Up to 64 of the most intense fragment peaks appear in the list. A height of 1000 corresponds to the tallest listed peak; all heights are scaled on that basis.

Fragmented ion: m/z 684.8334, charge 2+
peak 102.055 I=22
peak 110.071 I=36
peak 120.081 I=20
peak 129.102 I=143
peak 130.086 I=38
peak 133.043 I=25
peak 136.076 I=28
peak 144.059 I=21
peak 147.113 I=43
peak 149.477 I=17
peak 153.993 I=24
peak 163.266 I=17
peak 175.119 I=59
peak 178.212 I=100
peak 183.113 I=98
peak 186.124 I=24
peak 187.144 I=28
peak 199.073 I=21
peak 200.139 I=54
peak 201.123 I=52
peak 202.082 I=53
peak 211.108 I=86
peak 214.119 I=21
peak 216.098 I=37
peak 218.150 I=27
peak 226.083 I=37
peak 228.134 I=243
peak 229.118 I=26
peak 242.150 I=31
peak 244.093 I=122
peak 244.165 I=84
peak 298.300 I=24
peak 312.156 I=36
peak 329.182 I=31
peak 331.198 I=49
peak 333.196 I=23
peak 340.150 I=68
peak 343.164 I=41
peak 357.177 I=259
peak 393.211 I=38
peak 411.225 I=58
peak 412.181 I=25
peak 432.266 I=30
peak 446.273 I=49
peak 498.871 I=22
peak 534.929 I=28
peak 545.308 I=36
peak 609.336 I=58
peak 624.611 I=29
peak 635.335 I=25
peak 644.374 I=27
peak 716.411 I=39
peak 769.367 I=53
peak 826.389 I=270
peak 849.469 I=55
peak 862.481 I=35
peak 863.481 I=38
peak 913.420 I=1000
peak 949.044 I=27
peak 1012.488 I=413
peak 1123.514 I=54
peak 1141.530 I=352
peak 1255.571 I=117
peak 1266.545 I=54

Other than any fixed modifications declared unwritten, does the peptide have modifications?
Modified: yes (carbamidomethylation on C7).

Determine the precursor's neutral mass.
1367.652 Da, calculated as (m/z − 1.00728) × 2.

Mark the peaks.
175.119 [y1]; 446.273 [y4]; 609.336 [y5]; 769.367 [y6]; 826.389 [y7]; 913.420 [y8]; 1012.488 [y9]; 1141.530 [y10]; 1255.571 [y11]; 228.134 [b2]; 357.177 [b3]; 1123.514 [b10]; 211.108 [b2-NH3]; 340.150 [b3-NH3]; 200.139 [a2]; 329.182 [a3]; 183.113 [int SL-H2O]; 201.123 [int SL]; 216.098 [int NE-CO]; 226.083 [int NE-H2O]; 229.118 [int EV]; 244.093 [int NE]; 343.164 [int NEV]; 102.055 [imm E]; 133.043 [imm C(cam)]; 136.076 [imm Y]

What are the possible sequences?
INEVSGC[Carbamidomethyl]YSLAR (prob. 0.99)

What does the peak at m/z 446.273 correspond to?
Assignment for m/z 446.273: y4, i.e. the last 4 residues (SLAR), charge 1+.